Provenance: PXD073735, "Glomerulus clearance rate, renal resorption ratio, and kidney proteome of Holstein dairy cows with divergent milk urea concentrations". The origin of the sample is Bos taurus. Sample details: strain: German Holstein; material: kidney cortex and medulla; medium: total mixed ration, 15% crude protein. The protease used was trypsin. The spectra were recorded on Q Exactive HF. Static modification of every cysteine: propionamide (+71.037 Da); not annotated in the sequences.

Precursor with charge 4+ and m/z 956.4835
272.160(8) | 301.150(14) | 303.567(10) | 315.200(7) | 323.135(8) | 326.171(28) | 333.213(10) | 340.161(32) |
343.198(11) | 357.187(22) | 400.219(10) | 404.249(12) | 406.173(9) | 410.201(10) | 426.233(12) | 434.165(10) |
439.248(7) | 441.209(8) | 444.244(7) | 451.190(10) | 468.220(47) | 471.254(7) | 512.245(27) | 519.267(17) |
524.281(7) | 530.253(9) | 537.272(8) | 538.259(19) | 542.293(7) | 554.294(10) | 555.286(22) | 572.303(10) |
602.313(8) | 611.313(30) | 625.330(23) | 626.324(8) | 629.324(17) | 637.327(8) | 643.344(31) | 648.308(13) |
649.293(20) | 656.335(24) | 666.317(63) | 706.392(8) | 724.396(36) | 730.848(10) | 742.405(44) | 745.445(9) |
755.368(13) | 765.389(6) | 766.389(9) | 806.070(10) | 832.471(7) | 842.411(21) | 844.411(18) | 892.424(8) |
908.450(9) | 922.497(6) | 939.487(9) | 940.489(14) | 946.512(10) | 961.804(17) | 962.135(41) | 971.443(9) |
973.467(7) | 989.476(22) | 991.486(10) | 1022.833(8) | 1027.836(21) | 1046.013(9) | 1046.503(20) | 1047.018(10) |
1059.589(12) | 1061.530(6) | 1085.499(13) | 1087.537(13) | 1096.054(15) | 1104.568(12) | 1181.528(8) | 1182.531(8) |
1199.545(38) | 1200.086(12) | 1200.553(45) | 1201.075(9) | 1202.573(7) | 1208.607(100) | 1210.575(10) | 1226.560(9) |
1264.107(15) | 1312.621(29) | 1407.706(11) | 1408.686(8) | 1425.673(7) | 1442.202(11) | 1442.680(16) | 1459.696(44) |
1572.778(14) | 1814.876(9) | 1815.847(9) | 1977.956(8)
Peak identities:
333.21 y(3)
404.25 y(4)
656.34 y(6)
842.41 y(7)
971.44 y(8)
1085.50 y(9)
1199.55 y(10)
1312.62 y(11)
1459.70 y(12)
1572.78 y(13)
1814.88 y(15)
1977.96 y(16)
989.48 y(16)^2+
1046.01 y(17)^2+
1208.61 y(20)^2+
806.07 y(20)^3+
1442.20 y(24)^2+
961.80 y(24)^3+
1027.84 y(26)^3+
272.16 b(3)
343.20 b(4)
444.24 b(5)
572.30 b(6)
643.34 b(7)
742.41 b(8)
1407.71 b(14)
315.20 y(3)-H2O
1181.53 y(10)-H2O
1182.53 y(10)-NH3
648.31 y(11)-NH3^2+
1442.68 y(12)-NH3
1200.09 y(20)-NH3^2+
1264.11 y(21)-NH3^2+
426.23 b(5)-H2O
554.29 b(6)-H2O
625.33 b(7)-H2O
724.40 b(8)-H2O
922.50 b(10)-H2O
301.15 int(ATQ)
326.17 int(PEV)
340.16 int(PNQ)
400.22 int(TQAV)
406.17 int(YNQ)
410.20 int(PTPN)
441.21 int(TPNQ)
468.22 int(PNQQ)
538.26 int(PTPNQ)
602.31 int(PEVLY)
666.32 int(PTPNQQ)
962.14 y(24)^3+ M+1
1200.55 y(10) M+1
Interpretation: LSAATQAVPTPNQQPEVLYNQIFINNEWHDAVSK
Conf.: 99%
Error: +0.9 ppm | Cleavages seen: 21 of 33 | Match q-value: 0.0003 | Protein: Aldehyde dehydrogenase, mitochondrial (ALDH2, P20000) | Peptide ends: one end was not made by the enzyme